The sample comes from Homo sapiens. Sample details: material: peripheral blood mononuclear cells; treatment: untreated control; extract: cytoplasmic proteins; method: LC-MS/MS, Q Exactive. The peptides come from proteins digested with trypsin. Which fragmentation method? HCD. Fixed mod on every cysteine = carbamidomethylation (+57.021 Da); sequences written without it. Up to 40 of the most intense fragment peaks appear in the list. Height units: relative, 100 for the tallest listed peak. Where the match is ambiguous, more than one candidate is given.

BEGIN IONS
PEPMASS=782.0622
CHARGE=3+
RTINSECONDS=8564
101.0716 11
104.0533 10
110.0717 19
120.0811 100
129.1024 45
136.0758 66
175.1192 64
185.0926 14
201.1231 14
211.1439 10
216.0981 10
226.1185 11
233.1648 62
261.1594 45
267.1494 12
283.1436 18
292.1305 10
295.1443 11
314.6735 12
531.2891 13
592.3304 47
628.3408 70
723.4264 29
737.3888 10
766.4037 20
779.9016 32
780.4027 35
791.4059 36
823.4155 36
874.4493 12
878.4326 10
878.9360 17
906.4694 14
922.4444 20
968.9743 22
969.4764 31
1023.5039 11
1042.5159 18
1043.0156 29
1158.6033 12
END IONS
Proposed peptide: IFFYQSPYDSEQVPQALRR
Est. probability: 0.90
Next best: nothing close
Modifications: none
Molecular formula: C108H158N28O31
Monoisotopic mass: 2343.1648 Da
Precursor mass error: -0.0 ppm
Matched intensity: 68%
Bond coverage: 6 of 18
Protein: Neutrophil cytosol factor 4 (NCF4, Q15080)
Protein positions: 131-149
Taxon: Homo sapiens
Order not shown by the fragments: I1-F2, Y4-Q5, P7-D9, S10-R18
Explained peaks: 101.0716 (Q immonium); 120.0811 (F immonium); 136.0758 (Y immonium); 175.1192 (y1); 185.0926 (internal SP); 216.0981 (internal QS); 226.1185 (internal PQ); 233.1648 (a2); 261.1594 (b2); 267.1494 (internal FF-28); 292.1305 (internal YQ); 295.1443 (internal FF); 592.3304 (y10^2); 723.4264 (y6-17); 779.9016 (y13^2); 780.4027 (y13^2 13C); 823.4155 (y14^2); 878.4326 (y15-18^2); 878.9360 (y15-17^2); 968.9743 (y16^2); 969.4764 (y16^2 13C); 1042.5159 (y17^2); 1043.0156 (y17^2 13C)